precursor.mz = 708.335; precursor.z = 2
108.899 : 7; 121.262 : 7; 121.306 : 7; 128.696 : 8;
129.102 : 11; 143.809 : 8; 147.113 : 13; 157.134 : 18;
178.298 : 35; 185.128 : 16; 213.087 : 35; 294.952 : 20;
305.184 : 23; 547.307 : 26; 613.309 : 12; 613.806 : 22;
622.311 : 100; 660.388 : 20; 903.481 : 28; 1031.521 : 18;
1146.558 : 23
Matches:
#1 GDPDQNELIESAK (0.99)
Modifications: none
Elemental formula: C58H94N16O25
Assignments:
622.311 y11^2+
213.087 internal DP
903.481 y8
547.307 y5
1146.558 y10
305.184 y3
613.806 y11-NH3^2+
660.388 y6
1031.521 y9
147.113 y1
613.309 y11-H2O^2+
129.102 y1-H2O

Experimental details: Sample origin: Xenopus laevis. Conditions of this sample: material: egg extract replicating chromatin; fraction: band 02. The protease here was trypsin. The instrument was Orbitrap Fusion Lumos.